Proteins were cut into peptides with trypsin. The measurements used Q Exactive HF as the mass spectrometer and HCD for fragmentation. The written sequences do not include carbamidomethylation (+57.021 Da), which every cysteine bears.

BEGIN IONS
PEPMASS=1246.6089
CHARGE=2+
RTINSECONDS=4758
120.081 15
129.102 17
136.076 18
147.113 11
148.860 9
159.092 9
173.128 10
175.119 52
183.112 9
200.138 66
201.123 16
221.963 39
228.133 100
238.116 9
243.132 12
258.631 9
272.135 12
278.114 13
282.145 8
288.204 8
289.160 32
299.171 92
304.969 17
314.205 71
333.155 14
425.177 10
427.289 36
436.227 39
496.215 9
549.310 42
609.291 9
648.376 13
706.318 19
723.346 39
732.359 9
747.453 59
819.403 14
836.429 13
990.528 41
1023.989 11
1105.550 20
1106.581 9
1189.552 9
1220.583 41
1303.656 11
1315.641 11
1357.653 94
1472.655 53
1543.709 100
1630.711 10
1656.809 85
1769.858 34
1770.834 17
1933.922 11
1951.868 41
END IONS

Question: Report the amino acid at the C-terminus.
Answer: R (arginine).

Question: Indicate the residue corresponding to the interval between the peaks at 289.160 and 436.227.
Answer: gap=147.067; residue=phenylalanine (F); residue mass=147.068

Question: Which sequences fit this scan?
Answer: NIAFNYILADHDDQDVVLFNR
Confidence: confident, 99%
Also possible: none found

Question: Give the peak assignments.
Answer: 175.12 -> y1, 289.16 -> y2, 436.23 -> y3, 549.31 -> y4, 648.38 -> y5, 747.45 -> y6, 990.53 -> y8, 1105.55 -> y9, 1220.58 -> y10, 1357.65 -> y11, 1472.66 -> y12, 1543.71 -> y13, 1656.81 -> y14, 1769.86 -> y15, 1023.99 -> y17(2+), 228.13 -> b2, 299.17 -> b3, 723.35 -> b6, 836.43 -> b7, 1630.71 -> b14, 272.14 -> y2-NH3, 282.15 -> b3-NH3, 706.32 -> b6-NH3, 819.40 -> b7-NH3, 200.14 -> a2, 278.11 -> int. NY, 333.16 -> int. AFN, 425.18 -> int. FNY, 496.22 -> int. AFNY, 120.08 -> imm. F, 136.08 -> imm. Y